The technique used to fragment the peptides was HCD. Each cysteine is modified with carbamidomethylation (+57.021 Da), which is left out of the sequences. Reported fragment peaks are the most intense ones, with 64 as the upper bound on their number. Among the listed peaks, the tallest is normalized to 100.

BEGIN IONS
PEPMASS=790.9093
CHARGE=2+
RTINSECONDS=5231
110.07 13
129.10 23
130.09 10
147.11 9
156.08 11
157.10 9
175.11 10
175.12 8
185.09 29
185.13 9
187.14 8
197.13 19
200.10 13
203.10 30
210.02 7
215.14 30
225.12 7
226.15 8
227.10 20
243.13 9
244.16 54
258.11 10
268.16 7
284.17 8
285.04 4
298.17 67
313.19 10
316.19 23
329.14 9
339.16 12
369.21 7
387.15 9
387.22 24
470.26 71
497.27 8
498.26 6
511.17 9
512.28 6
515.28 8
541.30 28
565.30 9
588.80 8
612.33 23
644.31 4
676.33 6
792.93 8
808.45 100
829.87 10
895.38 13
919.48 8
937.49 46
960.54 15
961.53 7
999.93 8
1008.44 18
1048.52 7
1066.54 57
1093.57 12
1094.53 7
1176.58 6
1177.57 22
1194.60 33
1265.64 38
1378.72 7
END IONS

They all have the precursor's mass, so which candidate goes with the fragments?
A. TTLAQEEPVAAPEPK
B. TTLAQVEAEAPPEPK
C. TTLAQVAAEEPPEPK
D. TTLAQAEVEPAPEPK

TTLAQEEPVAAPEPK, candidate A.

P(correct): 0.99
Ions assigned: 129.10 is y1-H2O, 130.09 is y1-NH3, 147.11 is y1, 175.11 is a2, 185.09 is b2-H2O, 185.13 is int. LA, 187.14 is int. TL-CO, 197.13 is int. PV, 200.10 is int. AQ, 203.10 is b2, 215.14 is int. TL, 226.15 is y2-H2O, 227.10 is int. EP, 244.16 is y2, 258.11 is int. QE, 268.16 is int. PVA, 298.17 is b3-H2O, 313.19 is int. LAQ, 316.19 is b3, 329.14 is int. AQE, 369.21 is b4-H2O, 387.15 is int. QEE, 387.22 is b4, 470.26 is y4, 497.27 is b5-H2O, 498.26 is b5-NH3, 515.28 is b5, 541.30 is y5, 565.30 is int. PVAAPE, 588.80 is y11-H2O++, 612.33 is y6, 808.45 is y8, 919.48 is y9-H2O, 937.49 is y9, 1048.52 is y10-H2O, 1066.54 is y10, 1094.53 is b11-NH3, 1176.58 is y11-H2O, 1177.57 is y11-NH3, 1194.60 is y11, 1265.64 is y12, 1378.72 is y13